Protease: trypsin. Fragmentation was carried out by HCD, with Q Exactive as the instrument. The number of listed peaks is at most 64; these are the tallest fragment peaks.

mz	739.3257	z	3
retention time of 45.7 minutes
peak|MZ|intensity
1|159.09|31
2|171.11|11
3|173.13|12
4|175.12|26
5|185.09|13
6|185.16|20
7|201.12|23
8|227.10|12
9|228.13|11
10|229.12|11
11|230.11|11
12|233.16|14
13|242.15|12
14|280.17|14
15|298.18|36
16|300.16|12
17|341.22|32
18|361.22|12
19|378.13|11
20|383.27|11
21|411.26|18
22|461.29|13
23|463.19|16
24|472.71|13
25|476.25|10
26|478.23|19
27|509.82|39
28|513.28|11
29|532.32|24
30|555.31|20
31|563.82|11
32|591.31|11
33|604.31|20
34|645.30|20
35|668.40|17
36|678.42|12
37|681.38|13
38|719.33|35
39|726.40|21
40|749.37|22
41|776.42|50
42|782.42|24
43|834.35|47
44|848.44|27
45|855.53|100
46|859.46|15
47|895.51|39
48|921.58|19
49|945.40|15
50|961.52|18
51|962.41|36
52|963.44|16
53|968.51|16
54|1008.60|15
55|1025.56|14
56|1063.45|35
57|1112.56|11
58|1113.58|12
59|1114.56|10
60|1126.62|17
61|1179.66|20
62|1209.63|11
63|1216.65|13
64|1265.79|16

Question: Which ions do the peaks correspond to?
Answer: 175.12 (y1 +R), 361.22 (y3 +SV), 476.25 (y4 +D), 604.31 (y5 +Q), 719.33 (y6 +D), 834.35 (y7 +D), 962.41 (y8 +Q), 1063.45 (y9 +T), 463.19 (b4), 230.11 (y4-NH3^2), 945.40 (y8-NH3), 472.71 (y8-H2O^2), 645.30 (b6-H2O), 378.13 (int. FDD)

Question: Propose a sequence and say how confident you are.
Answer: SDIM[+15.9949]SIFDDLTQDDQDSVR
How sure: firm, 99%
Runners-up: none